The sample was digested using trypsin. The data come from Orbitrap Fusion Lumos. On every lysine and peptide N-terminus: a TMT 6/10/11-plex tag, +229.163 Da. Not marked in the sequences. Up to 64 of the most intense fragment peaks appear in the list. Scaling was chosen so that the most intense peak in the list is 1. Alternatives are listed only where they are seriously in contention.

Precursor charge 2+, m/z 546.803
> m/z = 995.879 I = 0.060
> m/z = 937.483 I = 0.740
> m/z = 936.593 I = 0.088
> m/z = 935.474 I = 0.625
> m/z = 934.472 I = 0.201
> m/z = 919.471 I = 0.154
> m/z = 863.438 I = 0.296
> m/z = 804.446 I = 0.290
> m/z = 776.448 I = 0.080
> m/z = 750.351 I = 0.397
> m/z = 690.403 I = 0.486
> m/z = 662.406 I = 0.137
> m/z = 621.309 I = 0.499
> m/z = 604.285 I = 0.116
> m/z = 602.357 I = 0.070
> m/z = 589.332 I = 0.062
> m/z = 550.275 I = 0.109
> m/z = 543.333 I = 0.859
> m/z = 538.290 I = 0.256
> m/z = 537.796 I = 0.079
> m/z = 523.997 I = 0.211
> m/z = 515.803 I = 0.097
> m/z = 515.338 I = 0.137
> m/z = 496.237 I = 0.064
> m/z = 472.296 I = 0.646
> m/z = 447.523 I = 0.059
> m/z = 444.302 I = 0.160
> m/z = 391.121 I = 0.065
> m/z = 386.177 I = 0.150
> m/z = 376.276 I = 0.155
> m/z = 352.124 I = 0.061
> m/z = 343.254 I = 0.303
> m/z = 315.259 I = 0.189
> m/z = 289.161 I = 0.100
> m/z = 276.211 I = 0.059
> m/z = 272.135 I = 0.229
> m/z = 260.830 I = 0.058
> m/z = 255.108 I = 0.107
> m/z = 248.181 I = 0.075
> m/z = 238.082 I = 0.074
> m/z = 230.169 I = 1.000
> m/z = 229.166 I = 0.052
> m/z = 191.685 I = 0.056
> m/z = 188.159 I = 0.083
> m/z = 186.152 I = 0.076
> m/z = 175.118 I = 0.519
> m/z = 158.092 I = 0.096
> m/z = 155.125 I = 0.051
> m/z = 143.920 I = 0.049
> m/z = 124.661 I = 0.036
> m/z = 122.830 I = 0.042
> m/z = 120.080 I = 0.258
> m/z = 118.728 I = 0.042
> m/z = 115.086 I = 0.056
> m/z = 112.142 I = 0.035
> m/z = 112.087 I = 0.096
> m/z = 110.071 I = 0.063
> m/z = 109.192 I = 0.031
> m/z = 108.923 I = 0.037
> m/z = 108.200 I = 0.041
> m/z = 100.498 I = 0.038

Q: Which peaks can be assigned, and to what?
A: 230.169 = cleaved tag; 543.333 = b3; 472.296 = b2; 175.118 = y1; 621.309 = y5; 690.403 = b4; 750.351 = y6; 343.254 = b1; 804.446 = b5; 120.080 = imm F; 538.290 = precursor-NH3++; 272.135 = y2-NH3; 315.259 = a1; 444.302 = a2; 386.177 = y3-NH3; 515.338 = a3; 662.406 = a4; 604.285 = y5-NH3; 550.275 = y4; 289.161 = y2; 158.092 = y1-NH3; 112.087 = imm R-NH3; 776.448 = a5; 537.796 = precursor-H2O++

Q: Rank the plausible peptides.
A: LEAFNNR
Match confidence: secure, 99%

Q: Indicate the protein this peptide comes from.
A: Utrophin (Q5JCF5), residues 1310 to 1316; the same sequence is also encoded elsewhere (other genes: 1).

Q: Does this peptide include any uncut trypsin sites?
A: Zero.

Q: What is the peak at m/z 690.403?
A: m/z 690.403 is due to b4, that is, the first 4 residues (LEAF), charge 1+.